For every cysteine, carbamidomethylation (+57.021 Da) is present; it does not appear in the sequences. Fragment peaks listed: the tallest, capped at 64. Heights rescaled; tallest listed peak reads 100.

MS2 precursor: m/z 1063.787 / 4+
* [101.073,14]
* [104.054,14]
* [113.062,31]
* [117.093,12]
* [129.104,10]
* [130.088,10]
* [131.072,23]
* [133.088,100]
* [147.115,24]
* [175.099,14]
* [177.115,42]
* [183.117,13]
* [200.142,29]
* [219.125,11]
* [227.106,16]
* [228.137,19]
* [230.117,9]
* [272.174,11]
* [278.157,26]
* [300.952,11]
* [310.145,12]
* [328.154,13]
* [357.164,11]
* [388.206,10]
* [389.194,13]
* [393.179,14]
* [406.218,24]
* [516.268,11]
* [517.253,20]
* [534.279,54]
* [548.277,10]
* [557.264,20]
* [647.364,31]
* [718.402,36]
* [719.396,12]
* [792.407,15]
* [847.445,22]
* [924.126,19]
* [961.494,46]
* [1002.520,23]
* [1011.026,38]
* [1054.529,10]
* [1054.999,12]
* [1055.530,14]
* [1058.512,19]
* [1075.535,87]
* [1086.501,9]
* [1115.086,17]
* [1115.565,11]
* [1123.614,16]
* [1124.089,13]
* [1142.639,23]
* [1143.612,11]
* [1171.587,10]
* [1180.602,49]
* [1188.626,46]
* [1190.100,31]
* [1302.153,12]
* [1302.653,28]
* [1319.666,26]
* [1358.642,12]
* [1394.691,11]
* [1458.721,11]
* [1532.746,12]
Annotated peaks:
y1 +K	147.115
y2 +M	278.157
y3 +Q	406.218
y4 +Q	534.279
y5 +I	647.364
y6 +A	718.402
y7 +E	847.445
y8 +N	961.494
y9 +N	1075.535
y10 +I	1188.626
y11 +M	1319.666
b2 +QV	228.137
b12	1358.642
b18(2+)	1011.026
b23(2+)	1302.153
y1-H2O	129.104
y1-NH3	130.088
y3-H2O	388.206
y3-NH3	389.194
y4-H2O	516.268
y4-NH3	517.253
y9-NH3	1058.512
y10-NH3	1171.587
b18-NH3(2+)	1002.520
b20-NH3(2+)	1115.086
b21-NH3(2+)	1180.602
b25-NH3(2+)	1394.691
b26-NH3(2+)	1458.721
a1	101.073
a2	200.142
int. PE	227.106
int. TQ	230.117
int. PET-H2O	310.145
int. PET	328.154
int. PQM	357.164
int. PETTQ	557.264
immonium M	104.054
b23(2+) iso1	1302.653
Interpretation: QVTLSDVYHEADIISLHVPQMPETTQMINNEAIQQMK
Match confidence: 0.90
Modifications: none | Bond coverage: 15 of 36 | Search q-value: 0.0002 | Protein match: Hydroxyacid dehydrogenase (CNY62_12065, A0A1D2LVK5) | Position in protein: 193-229 | Species: Brochothrix thermosphacta | Residues the ladder does not order: Q1-V2, T3-D12, I13-V18, P19-E23, T24-Q26

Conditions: Recorded for this sample: material: bacterial cells; medium: meat simulation medium; time: exponential growth phase. Digestion: trypsin. The measurements used Q Exactive HF-X as the mass spectrometer and HCD for fragmentation.